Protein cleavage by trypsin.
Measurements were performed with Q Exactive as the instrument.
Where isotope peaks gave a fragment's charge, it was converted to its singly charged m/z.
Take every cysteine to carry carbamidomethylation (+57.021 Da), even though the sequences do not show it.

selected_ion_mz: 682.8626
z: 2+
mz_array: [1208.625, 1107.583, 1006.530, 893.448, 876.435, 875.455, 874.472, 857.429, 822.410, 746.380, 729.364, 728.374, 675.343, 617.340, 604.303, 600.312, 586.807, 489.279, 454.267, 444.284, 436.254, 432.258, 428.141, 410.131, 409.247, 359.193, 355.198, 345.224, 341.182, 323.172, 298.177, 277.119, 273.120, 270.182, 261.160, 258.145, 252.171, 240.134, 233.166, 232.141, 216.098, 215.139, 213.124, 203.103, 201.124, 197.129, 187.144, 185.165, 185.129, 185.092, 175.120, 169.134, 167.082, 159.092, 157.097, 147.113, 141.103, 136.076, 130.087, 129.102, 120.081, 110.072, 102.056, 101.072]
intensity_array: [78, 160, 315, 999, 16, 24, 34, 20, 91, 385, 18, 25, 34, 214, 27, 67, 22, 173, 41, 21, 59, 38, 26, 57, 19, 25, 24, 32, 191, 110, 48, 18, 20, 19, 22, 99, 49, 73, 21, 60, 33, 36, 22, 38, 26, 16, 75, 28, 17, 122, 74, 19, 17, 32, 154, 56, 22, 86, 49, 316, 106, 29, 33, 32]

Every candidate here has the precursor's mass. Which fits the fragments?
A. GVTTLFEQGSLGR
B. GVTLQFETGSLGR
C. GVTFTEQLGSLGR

It's A: GVTTLFEQGSLGR.

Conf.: almost certain, 99%
Fragment assignments: 101.07 [Imm-Q] | 102.06 [Imm-E] | 120.08 [Imm-F] | 129.10 [a2] | 157.10 [b2] | 175.12 [y1] | 185.09 [int(TT-H2O)] | 187.14 [int(TL-CO)] | 197.13 [int(TL-H2O)] | 201.12 [int(VT)] | 203.10 [int(TT)] | 215.14 [int(TL)] | 232.14 [y2] | 233.17 [int(LF-CO)] | 240.13 [b3-H2O] | 258.15 [b3] | 261.16 [int(LF)] | 273.12 [int(QGS)] | 277.12 [int(FE)] | 341.18 [b4-H2O] | 345.22 [y3] | 359.19 [b4] | 432.26 [y4] | 454.27 [b5-H2O] | 489.28 [y5] | 600.31 [y6-NH3] | 617.34 [y6] | 728.37 [y7-H2O] | 746.38 [y7] | 893.45 [y8] | 1006.53 [y9] | 1107.58 [y10] | 1208.63 [y11]